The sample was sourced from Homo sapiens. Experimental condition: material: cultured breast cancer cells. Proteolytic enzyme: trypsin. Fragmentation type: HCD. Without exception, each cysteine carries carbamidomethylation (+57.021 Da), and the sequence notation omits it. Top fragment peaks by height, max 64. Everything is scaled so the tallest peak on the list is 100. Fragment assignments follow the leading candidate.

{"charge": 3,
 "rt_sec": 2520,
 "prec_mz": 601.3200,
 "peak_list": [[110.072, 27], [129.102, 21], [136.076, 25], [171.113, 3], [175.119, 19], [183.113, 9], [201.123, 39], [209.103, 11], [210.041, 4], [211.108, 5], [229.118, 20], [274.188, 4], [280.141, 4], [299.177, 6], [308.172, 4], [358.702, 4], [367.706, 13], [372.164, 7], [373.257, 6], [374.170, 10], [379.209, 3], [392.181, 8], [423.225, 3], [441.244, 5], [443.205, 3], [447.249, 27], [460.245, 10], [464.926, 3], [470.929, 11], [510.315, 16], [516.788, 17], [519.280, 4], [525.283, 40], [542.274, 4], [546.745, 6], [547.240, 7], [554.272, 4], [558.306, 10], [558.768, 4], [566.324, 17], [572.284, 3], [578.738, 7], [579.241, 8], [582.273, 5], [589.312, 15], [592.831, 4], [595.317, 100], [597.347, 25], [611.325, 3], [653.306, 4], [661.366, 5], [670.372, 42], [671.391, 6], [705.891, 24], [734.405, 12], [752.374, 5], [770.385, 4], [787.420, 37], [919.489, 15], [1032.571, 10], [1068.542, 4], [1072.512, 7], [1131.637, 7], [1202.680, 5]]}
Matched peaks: {"imm H": 110.07, "imm Y": 136.08, "int AV": 171.11, "y1": 175.12, "a2": 201.12, "int AH": 209.10, "b2-H2O": 211.11, "b2": 229.12, "y2": 274.19, "int AHA": 280.14, "y5^2": 299.18, "int HAV": 308.17, "y6-H2O^2": 358.70, "y6^2": 367.71, "int YAH": 372.16, "y3": 373.26, "b3-H2O": 374.17, "int AHAV": 379.21, "b3": 392.18, "y7-NH3^2": 423.23, "int YAHA": 443.21, "y8^2": 460.25, "y13^3": 470.93, "y4": 510.32, "y9^2": 516.79, "y14^3": 525.28, "y15^3": 558.31, "y10^2": 566.32, "b5-H2O": 582.27, "y11-H2O^2": 592.83, "prec-H2O^3": 595.32, "y5": 597.35, "b6-H2O": 653.31, "y12-H2O^2": 661.37, "y12^2": 670.37, "y13^2": 705.89, "y6": 734.41, "b7-H2O": 752.37, "b7": 770.39, "y14^2": 787.42, "y8": 919.49, "y9": 1032.57, "b10": 1068.54, "y10": 1131.64, "y11": 1202.68}
Proposed peptides:
#1 EVYAHAVLGQHSHVVR - almost certain, 99%
Modifications: none
Calculated monoisotopic mass: 1800.9383 Da
Precursor mass error: -0.1 ppm
Cleavages seen: 14 of 15
From protein: Wee1-like protein kinase (WEE1, P30291)
Residues: 346-361
Observed mass: 1800.938 Da